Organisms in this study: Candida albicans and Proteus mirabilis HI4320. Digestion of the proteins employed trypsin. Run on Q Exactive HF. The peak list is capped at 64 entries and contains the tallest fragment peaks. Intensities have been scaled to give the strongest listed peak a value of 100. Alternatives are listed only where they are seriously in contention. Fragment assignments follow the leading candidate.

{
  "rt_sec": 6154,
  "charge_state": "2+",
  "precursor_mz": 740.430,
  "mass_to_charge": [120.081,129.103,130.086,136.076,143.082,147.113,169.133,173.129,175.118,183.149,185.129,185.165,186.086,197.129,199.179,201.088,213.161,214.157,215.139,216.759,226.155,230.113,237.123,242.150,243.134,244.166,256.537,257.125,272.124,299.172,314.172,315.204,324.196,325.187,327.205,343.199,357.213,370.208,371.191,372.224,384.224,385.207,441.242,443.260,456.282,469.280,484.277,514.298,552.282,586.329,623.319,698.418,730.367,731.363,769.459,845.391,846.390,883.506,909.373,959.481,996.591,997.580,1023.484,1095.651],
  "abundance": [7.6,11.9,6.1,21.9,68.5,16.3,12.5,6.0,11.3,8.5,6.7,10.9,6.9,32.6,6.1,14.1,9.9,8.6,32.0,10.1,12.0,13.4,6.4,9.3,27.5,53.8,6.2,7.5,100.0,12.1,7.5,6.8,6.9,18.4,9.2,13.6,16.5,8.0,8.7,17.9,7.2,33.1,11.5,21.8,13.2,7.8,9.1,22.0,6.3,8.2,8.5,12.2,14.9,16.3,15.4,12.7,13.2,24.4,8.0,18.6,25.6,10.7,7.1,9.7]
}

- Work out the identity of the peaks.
  y1-H2O at 129.103 | y1-NH3 at 130.086 | b2 at 143.082 | y1 at 147.113 | internal AI at 185.129 | internal IV-CO at 185.165 | internal NA at 186.086 | internal AE at 201.088 | internal IV at 213.161 | internal EI-CO at 215.139 | y2-H2O at 226.155 | internal EI at 243.134 | y2 at 244.166 | internal NAA at 257.125 | b3 at 272.124 | internal LNA at 299.172 | internal AEI at 314.172 | y3 at 315.204 | internal VLN at 327.205 | a4 at 357.213 | internal LNAA at 370.208 | y4 at 372.224 | b4 at 385.207 | y5 at 443.260 | a5 at 456.282 | b5 at 484.277 | y6 at 514.298 | y8 at 698.418 | y9 at 769.459 | y10 at 883.506 | y11 at 996.591 | y12 at 1095.651

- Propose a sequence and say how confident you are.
    AAEIVLNAAIAAGAPK, probability 0.99

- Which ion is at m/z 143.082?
  What appears at m/z 143.082 is b2, namely the first 2 residues (AA), charge 1+.